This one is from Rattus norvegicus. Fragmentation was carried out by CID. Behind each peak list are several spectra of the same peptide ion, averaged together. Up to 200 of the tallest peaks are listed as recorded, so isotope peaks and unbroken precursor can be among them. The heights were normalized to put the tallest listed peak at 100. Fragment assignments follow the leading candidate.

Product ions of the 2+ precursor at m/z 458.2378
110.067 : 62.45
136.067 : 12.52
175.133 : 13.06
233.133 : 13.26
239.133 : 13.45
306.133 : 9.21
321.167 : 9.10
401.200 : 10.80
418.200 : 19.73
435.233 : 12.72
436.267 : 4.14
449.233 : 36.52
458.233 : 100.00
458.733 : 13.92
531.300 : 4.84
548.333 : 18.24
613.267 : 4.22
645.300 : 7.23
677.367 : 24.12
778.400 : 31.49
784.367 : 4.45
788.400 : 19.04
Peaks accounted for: y3 +PYR at 435.23, y4 +L at 548.33, y5 +E at 677.37, y6 +T at 778.40, y2-17 at 321.17, y3-17 at 418.20, y4-17 at 531.30, a1 at 110.07, precursor-18(2+) at 449.23, precursor(2+) at 458.23, precursor(2+) 13C at 458.73
Putative IDs:
1. HTELPYR [0.99]
Calculated mass: 914.4610 Da
Share of listed intensity explained: 75%
Bond coverage: 4 of 6
Protein's organism: Rattus norvegicus